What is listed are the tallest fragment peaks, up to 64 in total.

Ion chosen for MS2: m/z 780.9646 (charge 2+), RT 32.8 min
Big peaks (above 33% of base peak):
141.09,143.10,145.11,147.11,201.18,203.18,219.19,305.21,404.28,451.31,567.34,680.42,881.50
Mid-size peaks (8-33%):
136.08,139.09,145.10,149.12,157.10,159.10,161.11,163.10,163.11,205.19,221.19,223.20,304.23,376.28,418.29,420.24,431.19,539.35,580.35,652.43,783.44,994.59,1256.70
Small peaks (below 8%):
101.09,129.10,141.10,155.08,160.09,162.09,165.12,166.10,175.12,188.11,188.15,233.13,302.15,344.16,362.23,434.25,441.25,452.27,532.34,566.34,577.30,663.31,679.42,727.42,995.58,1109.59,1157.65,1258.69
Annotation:
y1	451.31
y2	580.35
y3	727.42
y5	881.50
y5^2	441.25
y6	994.59
y7	1157.65
b1	404.28
b2	567.34
b3	680.42
a1	376.28
a2	539.35
a3	652.43
int. PGF	302.15
int. PGFE	431.19
Imm-Y	136.08
whole tag	305.21
Interpretation: (+304.21)-VYLPGFEK(+304.21)
Probability correct: 0.98
Close rivals: none found
Calculated mass: 1559.9173 Da
Error: -1.7 ppm
Matched intensity: 38%
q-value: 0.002
Protein: Anion-transporting ATPase (MAE_22010, B0JG18)
Position in protein: 303-310
Organism: Microcystis aeruginosa
Order not shown by the fragments: P4-G5

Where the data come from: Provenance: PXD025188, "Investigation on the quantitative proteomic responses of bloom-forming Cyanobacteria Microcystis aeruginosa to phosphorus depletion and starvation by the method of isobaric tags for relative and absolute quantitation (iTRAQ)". The biological source of the sample is Microcystis aeruginosa. Recorded for this sample: strain: FACHB-905; material: cells; medium: BG-11 with varied phosphorus; time: 7 days; mixed conditions: phosphorus 5.4 mg/L (2 replicates), 0.054 mg/L (3 replicates), 0 mg/L (3 replicates); fraction: SCX fraction 7. Digestion enzyme: trypsin. Precursors were fragmented using HCD; instrument: Q Exactive HF.